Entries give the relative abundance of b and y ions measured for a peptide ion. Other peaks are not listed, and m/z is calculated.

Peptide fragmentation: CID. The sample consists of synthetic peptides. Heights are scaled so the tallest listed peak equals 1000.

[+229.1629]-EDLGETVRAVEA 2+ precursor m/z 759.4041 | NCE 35
359.213:100 [b1]
437.735:10 [y8^2]
474.240:600 [b2]
545.304:30 [y5]
565.306:240 [b8^2]
580.301:50 [y11^2]
587.324:120 [b3]
600.825:150 [b9^2]
644.373:120 [y6]
650.359:220 [b10^2]
714.880:1000 [b11^2]
773.388:160 [b5]
874.463:120 [y8]
931.484:140 [y9]
973.504:90 [b7]
1044.568:490 [y10]
1159.595:110 [y11]

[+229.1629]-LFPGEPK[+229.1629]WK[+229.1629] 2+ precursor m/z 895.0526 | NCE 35
343.254:320 [b1]
376.276:70 [y1]
490.323:580 [b2]
508.836:180 [y4^2]
562.355:70 [y2]
573.358:30 [y5^2]
587.375:20 [b3]
601.869:30 [y6^2]
614.379:30 [b7^2]
644.397:30 [b4]
650.395:510 [y7^2]
707.418:60 [b8^2]
723.929:290 [y8^2]
773.440:450 [b5]
870.492:20 [b6]
919.613:10 [y3]
1016.666:610 [y4]
1145.708:40 [y5]
1202.730:80 [y6]
1227.750:40 [b7]
1299.782:1000 [y7]
1413.829:50 [b8]
1446.851:280 [y8]

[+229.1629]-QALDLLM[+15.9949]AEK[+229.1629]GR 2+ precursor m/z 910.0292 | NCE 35
358.229:143 [b1]
429.266:143 [b2]
589.398:286 [y3]
657.377:1000 [b4]
822.973:143 [b11^2]
883.545:143 [b6]
1162.682:428 [y8]
1230.660:143 [b9]
1461.830:286 [y11]

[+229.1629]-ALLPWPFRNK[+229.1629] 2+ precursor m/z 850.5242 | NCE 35
301.207:200 [b1]
376.276:230 [y1]
414.291:440 [b2]
490.319:40 [y2]
527.375:480 [b3]
587.340:110 [y7^2]
605.869:60 [b8^2]
624.428:40 [b4]
643.882:60 [y8^2]
646.420:60 [y3]
662.890:40 [b9^2]
700.424:100 [y9^2]
793.488:120 [y4]
810.508:170 [b5]
890.541:180 [y5]
907.560:10 [b6]
1054.629:30 [b7]
1076.620:50 [y6]
1173.673:1000 [y7]
1210.730:30 [b8]
1286.757:150 [y8]
1324.773:60 [b9]
1399.841:70 [y9]

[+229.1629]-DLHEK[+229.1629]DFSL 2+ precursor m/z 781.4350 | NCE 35
345.197:130 [b1]
458.281:60 [b2]
541.324:60 [b5^2]
595.340:60 [b3]
598.837:1000 [b6^2]
609.340:30 [y8^2]
672.372:200 [b7^2]
715.888:170 [b8^2]
724.383:330 [b4]
838.487:110 [y5]
967.530:80 [y6]
1104.589:90 [y7]
1217.673:120 [y8]

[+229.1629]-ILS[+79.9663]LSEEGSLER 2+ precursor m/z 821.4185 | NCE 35
304.162:40 [y2]
343.254:630 [b1]
345.674:200 [y6^2]
410.196:40 [y7^2]
417.246:110 [y3]
453.712:30 [y8^2]
456.338:540 [b2]
504.278:100 [y4]
510.254:40 [y9^2]
561.299:860 [y5]
593.753:250 [y10^2]
623.337:120 [b3]
650.295:130 [y11^2]
690.342:800 [y6]
736.421:920 [b4]
823.453:40 [b5]
906.416:750 [y8]
952.495:150 [b6]
1019.500:1000 [y9]
1081.538:520 [b7]
1138.559:90 [b8]
1186.499:370 [y10]
1225.591:100 [b9]
1299.583:360 [y11]
1338.676:30 [b10]
1467.718:290 [b11]

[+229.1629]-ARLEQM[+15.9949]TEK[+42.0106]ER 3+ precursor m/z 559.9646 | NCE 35
175.119:140 [y1]
229.158:80 [b2^2]
285.700:50 [b3^2]
301.207:30 [b1]
304.162:40 [y2]
350.221:390 [b4^2]
352.682:20 [y5^2]
414.250:90 [b5^2]
426.200:10 [y6^2]
457.308:20 [b2]
474.267:360 [y3]
487.768:70 [b6^2]
490.229:20 [y7^2]
554.751:40 [y8^2]
603.310:480 [y4]
611.293:160 [y9^2]
687.866:380 [b9^2]
689.343:10 [y10^2]
699.435:40 [b4]
704.357:270 [y5]
752.387:1000 [b10^2]
827.494:20 [b5]
851.393:40 [y6]
979.451:90 [y7]
1108.494:10 [y8]
1221.578:40 [y9]

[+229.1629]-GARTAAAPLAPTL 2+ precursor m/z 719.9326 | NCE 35
233.150:30 [y2]
330.202:290 [y3]
401.239:50 [y4]
414.748:30 [b7^2]
463.274:130 [b8^2]
519.817:350 [b9^2]
541.322:100 [y11^2]
555.335:930 [b10^2]
603.861:140 [b11^2]
611.376:120 [y6]
654.385:340 [b12^2]
682.413:20 [y7]
686.415:20 [b5]
757.452:50 [b6]
828.489:320 [b7]
1038.626:180 [b9]
1081.636:140 [y11]
1109.663:1000 [b10]

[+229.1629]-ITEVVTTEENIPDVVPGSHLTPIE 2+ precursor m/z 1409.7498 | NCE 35
444.302:10 [b2]
459.245:10 [y4]
573.345:120 [b3]
672.413:180 [b4]
709.388:20 [y6]
771.481:240 [b5]
796.420:10 [y7]
872.529:100 [b6]
950.494:500 [y9]
973.577:60 [b7]
973.989:20 [y18^2]
1024.513:10 [y19^2]
1049.563:100 [y10]
1074.047:20 [y20^2]
1102.619:110 [b8]
1124.089:60 [b19^2]
1148.631:100 [y11]
1180.631:170 [b20^2]
1231.155:440 [b21^2]
1231.662:20 [b9]
1263.658:50 [y12]
1279.681:40 [b22^2]
1336.223:100 [b23^2]
1345.705:420 [b10]
1360.711:510 [y13]
1458.789:1000 [b11]
1473.795:60 [y14]
1587.838:40 [y15]
1670.869:140 [b13]
1716.880:30 [y16]
1769.937:80 [b14]
1845.923:20 [y17]
1869.005:370 [b15]
1946.971:20 [y18]

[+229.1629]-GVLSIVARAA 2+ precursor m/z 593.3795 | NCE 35
287.192:110 [b1]
300.695:20 [y6^2]
317.193:20 [y3]
386.260:150 [b2]
388.230:40 [y4]
487.299:70 [y5]
499.344:330 [b3]
513.337:1000 [b8^2]
548.856:420 [b9^2]
586.376:110 [b4]
600.383:40 [y6]
687.415:180 [y7]
699.460:440 [b5]
798.529:330 [b6]
800.499:310 [y8]
869.566:180 [b7]
899.567:60 [y9]

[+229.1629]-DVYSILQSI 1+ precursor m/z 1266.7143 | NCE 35
444.266:100 [b2]
607.329:230 [b3]
694.361:400 [b4]
807.445:630 [b5]
920.529:840 [b6]
922.524:10 [y8]
1048.588:1000 [b7]
1135.620:430 [b8]

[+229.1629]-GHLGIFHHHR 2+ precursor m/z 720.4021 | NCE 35
287.192:200 [b1]
312.178:160 [y2]
354.224:40 [b5^2]
424.251:690 [b2]
449.237:390 [y3]
452.238:10 [y7^2]
496.287:80 [b7^2]
508.780:50 [y8^2]
537.335:520 [b3]
564.817:300 [b8^2]
577.310:120 [y9^2]
586.296:420 [y4]
594.356:310 [b4]
633.346:380 [b9^2]
707.440:560 [b5]
733.364:500 [y5]
846.448:140 [y6]
854.509:470 [b6]
903.470:1000 [y7]
991.568:480 [b7]
1016.554:440 [y8]
1128.626:400 [b8]
1153.613:260 [y9]
1265.685:540 [b9]

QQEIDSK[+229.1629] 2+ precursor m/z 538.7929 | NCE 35
257.124:40 [b2]
346.213:20 [y4^2]
376.276:300 [y1]
386.167:40 [b3]
410.734:50 [y5^2]
463.308:460 [y2]
474.764:50 [y6^2]
499.251:100 [b4]
578.335:1000 [y3]
614.278:30 [b5]
691.419:160 [y4]
701.310:30 [b6]
820.461:100 [y5]